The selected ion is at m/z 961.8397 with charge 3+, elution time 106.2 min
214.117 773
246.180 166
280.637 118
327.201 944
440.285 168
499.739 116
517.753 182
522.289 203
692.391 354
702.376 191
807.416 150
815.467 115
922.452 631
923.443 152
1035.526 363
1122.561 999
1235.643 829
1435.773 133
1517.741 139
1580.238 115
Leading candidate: NVLIFDLGGGTFDVSLLSIDEGVFEVK (almost certain)
Mods: none
Calculated mass: 2882.4953 Da
Precursor mass error: +0.7 ppm
Intensity explained: 85%
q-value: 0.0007
Neutral mass: 2882.497 Da
Residues whose order the peaks leave open: N1-V2, F5-D6, G8-V14, S15-L16, E21-V23, F24-E25, V26-K27
Matched peaks: {"y(10)": 1122.561, "b(3)": 327.201, "y(11)": 1235.643, "b(2)": 214.117, "y(8)": 922.452, "y(9)": 1035.526, "y(4)": 522.289, "b(6)": 702.376, "b(4)": 440.285, "y(2)": 246.180, "y(7)": 807.416, "b(15)-H2O": 1517.741, "y(13)": 1435.773, "b(7)": 815.467}

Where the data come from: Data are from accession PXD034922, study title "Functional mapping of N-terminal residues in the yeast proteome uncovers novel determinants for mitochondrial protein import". This sample is of Saccharomyces cerevisiae origin. Sample details: strain: BY4741; material: cells; genotype: wild type (untagged); treatment: untagged control; extract: IgG affinity purification of translating ribosomes (sel-TRAP). The peptides result from digestion with trypsin. The mass spectrometer used was Q Exactive, with HCD as the fragmentation method.